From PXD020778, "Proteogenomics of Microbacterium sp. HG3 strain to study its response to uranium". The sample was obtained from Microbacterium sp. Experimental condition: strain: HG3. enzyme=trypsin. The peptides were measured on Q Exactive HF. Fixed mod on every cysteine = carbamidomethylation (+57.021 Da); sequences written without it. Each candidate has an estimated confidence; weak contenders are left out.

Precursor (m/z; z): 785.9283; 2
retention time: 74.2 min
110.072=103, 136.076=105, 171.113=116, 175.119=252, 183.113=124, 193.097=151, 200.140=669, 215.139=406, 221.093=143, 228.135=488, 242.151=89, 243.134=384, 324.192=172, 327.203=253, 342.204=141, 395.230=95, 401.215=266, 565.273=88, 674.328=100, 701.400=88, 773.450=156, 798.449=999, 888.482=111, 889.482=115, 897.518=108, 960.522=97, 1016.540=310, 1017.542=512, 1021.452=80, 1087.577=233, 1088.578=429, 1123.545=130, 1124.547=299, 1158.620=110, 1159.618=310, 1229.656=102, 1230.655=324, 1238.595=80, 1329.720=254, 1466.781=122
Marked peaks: 215.139 [a2], 243.134 [b2], 1016.540 [y10], 175.119 [y1], 1087.577 [y11], 324.192 [b3-H2O], 773.450 [y7], 342.204 [b3], 889.482 [y8 iso1], 888.482 [y8], 1158.620 [y12], 1229.656 [y13], 395.230 [b4-H2O], 242.151 [int. VAA]
Candidate peptides:
1. EIVAAAGADAETLLAR	secure
Calculated monoisotopic mass: 1569.8362 Da; Share of listed intensity explained: 29%; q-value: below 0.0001; Stretches of unproven order: E1-I2, G7-A8, A10-A15